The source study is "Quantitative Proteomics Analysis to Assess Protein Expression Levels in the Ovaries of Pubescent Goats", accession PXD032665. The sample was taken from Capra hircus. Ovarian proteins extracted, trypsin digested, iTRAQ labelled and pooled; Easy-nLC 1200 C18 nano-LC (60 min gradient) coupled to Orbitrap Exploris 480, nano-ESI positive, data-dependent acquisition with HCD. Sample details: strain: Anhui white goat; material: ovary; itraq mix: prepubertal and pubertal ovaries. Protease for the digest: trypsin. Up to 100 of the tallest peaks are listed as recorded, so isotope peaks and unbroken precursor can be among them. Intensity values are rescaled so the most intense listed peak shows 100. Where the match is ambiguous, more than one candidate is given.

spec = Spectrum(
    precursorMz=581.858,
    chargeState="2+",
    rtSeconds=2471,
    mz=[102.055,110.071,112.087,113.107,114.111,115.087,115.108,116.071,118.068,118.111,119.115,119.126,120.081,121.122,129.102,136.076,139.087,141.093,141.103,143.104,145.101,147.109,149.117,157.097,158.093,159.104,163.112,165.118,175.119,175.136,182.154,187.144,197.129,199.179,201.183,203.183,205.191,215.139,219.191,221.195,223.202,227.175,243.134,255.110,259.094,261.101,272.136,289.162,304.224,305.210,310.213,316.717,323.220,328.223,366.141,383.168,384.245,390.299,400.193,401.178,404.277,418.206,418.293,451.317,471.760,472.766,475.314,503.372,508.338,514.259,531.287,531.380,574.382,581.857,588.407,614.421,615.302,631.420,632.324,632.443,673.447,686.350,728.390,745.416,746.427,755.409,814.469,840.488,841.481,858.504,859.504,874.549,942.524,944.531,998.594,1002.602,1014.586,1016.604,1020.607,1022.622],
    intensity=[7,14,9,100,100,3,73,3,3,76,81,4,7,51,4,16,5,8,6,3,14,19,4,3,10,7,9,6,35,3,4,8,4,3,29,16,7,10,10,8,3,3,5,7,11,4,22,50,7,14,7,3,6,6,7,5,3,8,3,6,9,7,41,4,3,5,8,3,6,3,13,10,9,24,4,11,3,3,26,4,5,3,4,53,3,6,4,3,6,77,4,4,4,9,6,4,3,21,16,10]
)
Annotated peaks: 175.12 (y1 +R), 289.16 (y2 +N), 418.21 (y3 +E), 531.29 (y4 +L), 632.32 (y5 +T), 745.42 (y6 +L), 418.29 (b1 +[iTRAQ8plex]-I), 531.38 (b2 +L), 874.55 (b5 +TLE), 158.09 (y1-NH3), 272.14 (y2-NH3), 400.19 (y3-H2O), 401.18 (y3-NH3), 514.26 (y4-NH3), 615.30 (y5-NH3), 728.39 (y6-NH3), 614.42 (b3-H2O), 390.30 (a1), 581.86 (prec 2+), 310.21 (internal-LTL-H2O), 328.22 (internal-LTL), 102.06 (Imm-E), 112.09 (Imm-R-NH3), 305.21 (whole tag), 113.11 (reporter ion), 114.11 (reporter ion), 115.11 (reporter ion), 118.11 (reporter ion), 119.12 (reporter ion), 121.12 (reporter ion)
Putative peptide: [iTRAQ8plex]-ILTLENR [very strong]
Modifications: an iTRAQ 8-plex tag on the N-terminus; Monoisotopic mass: 1161.7024 Da; Bond coverage: 6 of 6; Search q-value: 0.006; Protein match: Thymidine kinase 2, mitochondrial (TK2, A0A8C2SHQ1); Taxon: Capra hircus; Measured neutral mass: 1161.701 Da; Stretches of unproven order: none